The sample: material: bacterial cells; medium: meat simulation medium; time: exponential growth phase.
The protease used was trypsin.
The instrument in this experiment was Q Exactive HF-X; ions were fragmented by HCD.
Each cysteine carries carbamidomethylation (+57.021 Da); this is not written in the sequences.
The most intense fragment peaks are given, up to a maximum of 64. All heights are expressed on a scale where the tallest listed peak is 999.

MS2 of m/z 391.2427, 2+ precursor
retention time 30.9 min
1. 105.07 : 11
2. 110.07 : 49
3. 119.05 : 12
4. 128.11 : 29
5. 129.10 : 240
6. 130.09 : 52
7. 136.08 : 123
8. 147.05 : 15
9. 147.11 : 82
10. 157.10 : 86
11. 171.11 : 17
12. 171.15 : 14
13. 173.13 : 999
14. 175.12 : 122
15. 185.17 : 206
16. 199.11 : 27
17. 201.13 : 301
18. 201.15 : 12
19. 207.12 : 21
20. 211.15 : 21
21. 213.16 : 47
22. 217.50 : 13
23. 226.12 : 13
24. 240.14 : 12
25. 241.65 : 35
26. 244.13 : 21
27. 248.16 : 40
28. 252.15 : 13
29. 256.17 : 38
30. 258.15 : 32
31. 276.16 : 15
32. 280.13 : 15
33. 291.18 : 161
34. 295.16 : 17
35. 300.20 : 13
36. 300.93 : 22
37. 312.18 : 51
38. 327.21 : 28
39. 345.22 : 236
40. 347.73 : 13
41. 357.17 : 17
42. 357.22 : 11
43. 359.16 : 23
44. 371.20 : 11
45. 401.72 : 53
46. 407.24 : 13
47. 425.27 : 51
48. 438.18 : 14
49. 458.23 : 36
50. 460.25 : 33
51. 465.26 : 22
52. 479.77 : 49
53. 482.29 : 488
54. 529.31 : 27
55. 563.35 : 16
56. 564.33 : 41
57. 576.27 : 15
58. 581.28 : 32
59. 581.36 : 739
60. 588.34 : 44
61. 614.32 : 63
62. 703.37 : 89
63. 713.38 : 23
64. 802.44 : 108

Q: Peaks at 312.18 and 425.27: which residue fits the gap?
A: The two peaks differ by 113.09; this matches leucine or isoleucine (L/I), residue mass 113.08.

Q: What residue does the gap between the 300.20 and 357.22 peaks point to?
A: The residue mass of glycine (G) is 57.02, which matches the gap of 57.02.

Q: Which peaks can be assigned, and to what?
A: 175.12 = y1, 312.18 = y2, 425.27 = y3, 482.29 = y4, 241.65 = y4^2+, 581.36 = y5, 291.18 = y5^2+, 347.73 = y6^2+, 201.13 = b2, 300.20 = b3, 357.22 = b4, 295.16 = y2-NH3, 465.26 = y4-NH3, 564.33 = y5-NH3, 173.13 = a2, 129.10 = internal-VG-CO, 157.10 = internal-VG, 171.11 = internal-GL, 407.24 = internal-VGLH, 110.07 = immonium H

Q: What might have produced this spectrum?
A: SIVGLHR 99%
Probably mixed in: IVGVVDKDPTK (3+), giving 147.11 = y1, 213.16 = b2, 248.16 = y2, 345.22 = y3, 460.25 = y4, 588.34 = y5, 703.37 = y6, 802.44 = y7